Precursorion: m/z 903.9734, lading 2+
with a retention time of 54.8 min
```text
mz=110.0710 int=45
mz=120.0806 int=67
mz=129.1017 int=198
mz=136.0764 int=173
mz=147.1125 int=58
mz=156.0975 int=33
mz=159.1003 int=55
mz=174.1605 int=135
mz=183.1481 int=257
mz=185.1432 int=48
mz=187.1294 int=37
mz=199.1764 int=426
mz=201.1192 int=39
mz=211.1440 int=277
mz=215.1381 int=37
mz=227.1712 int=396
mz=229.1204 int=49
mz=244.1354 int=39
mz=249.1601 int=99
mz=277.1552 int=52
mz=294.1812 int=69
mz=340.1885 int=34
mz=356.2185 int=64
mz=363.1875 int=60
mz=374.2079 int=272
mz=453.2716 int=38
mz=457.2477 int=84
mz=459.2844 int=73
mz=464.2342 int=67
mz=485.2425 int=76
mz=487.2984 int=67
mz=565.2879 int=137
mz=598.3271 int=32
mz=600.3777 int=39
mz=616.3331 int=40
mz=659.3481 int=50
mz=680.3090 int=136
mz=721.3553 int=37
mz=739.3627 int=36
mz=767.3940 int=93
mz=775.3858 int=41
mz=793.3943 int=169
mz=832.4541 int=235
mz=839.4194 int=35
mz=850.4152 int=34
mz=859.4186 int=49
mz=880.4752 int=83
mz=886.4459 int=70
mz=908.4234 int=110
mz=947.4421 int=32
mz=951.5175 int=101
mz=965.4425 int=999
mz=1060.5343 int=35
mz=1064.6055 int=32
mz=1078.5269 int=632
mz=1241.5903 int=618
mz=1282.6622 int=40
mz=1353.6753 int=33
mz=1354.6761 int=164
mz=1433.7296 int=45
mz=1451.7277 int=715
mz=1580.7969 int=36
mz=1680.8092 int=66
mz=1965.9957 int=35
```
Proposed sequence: LLEPLYIGDIDTTSEK 99%
Mods: none
Elemental formula: C81H131N17O29
Theoretical neutral mass: 1805.9299 Da
Error: +1.3 ppm
Bonds covered: 12 of 15
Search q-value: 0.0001
Order taken from the database: L1-E3, S14-E15
Peak labels: 965.4425 y(9) | 1451.7277 y(13) | 1078.5269 y(10) | 1241.5903 y(11) | 211.1440 int. PL | 374.2079 int. PLY | 183.1481 int. PL-CO | 129.1017 y(1)-H2O | 136.0764 imm(Y) | 793.3943 y(7) | 1354.6761 y(12) | 565.2879 y(5) | 680.3090 y(6) | 908.4234 y(8) | 249.1601 int. LY-CO | 464.2342 y(4) | 356.2185 b(3) | 363.1875 y(3) | 147.1125 y(1) | 277.1552 int. LY | 229.1204 int. DI | 1433.7296 y(13)-H2O | 775.3858 y(7)-H2O | 453.2716 b(4) | 340.1885 int. LEP

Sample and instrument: Digestion was done with trypsin.